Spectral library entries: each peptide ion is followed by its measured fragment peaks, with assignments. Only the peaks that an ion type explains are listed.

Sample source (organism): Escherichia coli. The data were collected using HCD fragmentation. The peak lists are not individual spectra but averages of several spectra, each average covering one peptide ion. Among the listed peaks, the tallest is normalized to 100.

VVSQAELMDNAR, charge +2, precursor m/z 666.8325
(101.071,10%) = immonium Q, (102.055,4%) = immonium E, (158.092,4%) = y1-NH3, (171.149,100%) = a2
(175.119,22%) = y1, (187.107,6%) = internal-VS, (198.087,4%) = internal-SQ-H2O, (199.144,52%) = b2
(200.103,3%) = internal-QA, (201.087,4%) = internal-AE, (216.098,44%) = internal-SQ, (246.156,5%) = y2
(268.165,3%) = b3-H2O, (269.125,3%) = internal-SQA-H2O, (286.175,6%) = b3, (287.134,17%) = internal-SQA
(297.155,5%) = internal-VSQ-H2O, (314.171,9%) = internal-AEL, (315.167,4%) = internal-VSQ, (360.199,28%) = y3
(386.202,7%) = internal-VSQA, (396.225,4%) = b4-H2O, (416.177,6%) = internal-SQAE, (475.225,21%) = y4
(485.270,4%) = b5, (515.242,10%) = y9-H2O++, (606.265,40%) = y5, (719.349,45%) = y6
(830.382,6%) = y7-H2O, (848.392,50%) = y7, (919.429,77%) = y8, (1030.462,8%) = y9-NH3
(1047.486,12%) = y9, (1116.507,4%) = y10-H2O, (1117.498,6%) = y10-NH3, (1134.520,71%) = y10
(1233.587,4%) = y11
Assignment confidence: high, 99%

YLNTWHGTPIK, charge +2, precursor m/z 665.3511
(110.072,12%) = immonium H, (129.102,21%) = y1-H2O, (130.087,20%) = y1-NH3, (136.076,100%) = immonium Y
(147.113,33%) = y1, (159.092,6%) = immonium W, (183.150,11%) = internal-PI-CO, (188.103,4%) = internal-NT-CO
(195.088,3%) = internal-HG, (198.087,2%) = internal-NT-H2O, (211.144,9%) = internal-PI, (216.098,7%) = internal-NT
(228.134,5%) = internal-LN, (249.160,85%) = a2, (260.197,6%) = y2, (277.155,25%) = b2
(296.134,6%) = internal-HGT, (324.145,3%) = internal-WH, (357.250,27%) = y3, (391.198,7%) = b3
(458.297,6%) = y4, (470.256,3%) = y8++, (474.234,4%) = b4-H2O, (492.245,4%) = b4
(497.309,8%) = y5-H2O, (515.320,19%) = y5, (518.272,4%) = y9-H2O++, (518.768,5%) = y9-NH3++
(527.278,12%) = y9++, (539.236,4%) = internal-NTWH, (575.309,3%) = y10-NH3++, (583.819,8%) = y10++
(634.368,5%) = y6-H2O, (652.379,27%) = y6, (656.344,3%) = precursor-H2O++, (656.843,4%) = precursor-NH3++
(660.315,3%) = b5-H2O, (787.387,3%) = a6, (815.382,4%) = b6, (838.457,18%) = y7
(872.404,3%) = b7, (921.492,3%) = y8-H2O, (939.505,16%) = y8, (945.450,3%) = a8
(955.440,4%) = b8-H2O, (973.452,9%) = b8, (1035.537,8%) = y9-H2O, (1036.527,9%) = y9-NH3
(1053.548,42%) = y9, (1166.626,5%) = y10, (1183.587,4%) = b10
Assignment confidence: high, 99%

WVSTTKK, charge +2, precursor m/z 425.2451
(72.081,24%) = immonium V, (74.061,7%) = immonium T, (84.081,41%) = immonium K-NH3, (129.102,61%) = y1-H2O
(130.086,22%) = y1-NH3, (147.113,32%) = y1, (159.092,74%) = immonium W, (230.151,15%) = y4-H2O++
(258.160,100%) = a2, (275.208,5%) = y2, (286.155,14%) = b2, (376.255,4%) = y3
(416.732,15%) = precursor-NH3++, (546.325,5%) = y5-H2O, (564.335,51%) = y5, (663.403,12%) = y6
Assignment confidence: high, 99%

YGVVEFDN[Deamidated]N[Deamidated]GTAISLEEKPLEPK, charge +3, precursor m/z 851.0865
(221.093,77%) = b2, (226.156,17%) = y2-H2O, (244.168,97%) = y2, (320.163,100%) = b3
(376.188,63%) = internal-VEF, (476.255,21%) = y8-H2O++, (583.348,53%) = y5, (756.426,20%) = y14++
(840.484,18%) = y7, (871.458,23%) = y16++, (928.978,24%) = y17++, (969.531,23%) = y8
(1002.516,44%) = y18++, (1067.020,30%) = y19++, (1067.539,17%) = y19++ isotope, (1116.570,28%) = y20++
(1169.650,61%) = y10, (1282.728,21%) = y11, (1283.738,28%) = y11 isotope
Assignment confidence: high, 99%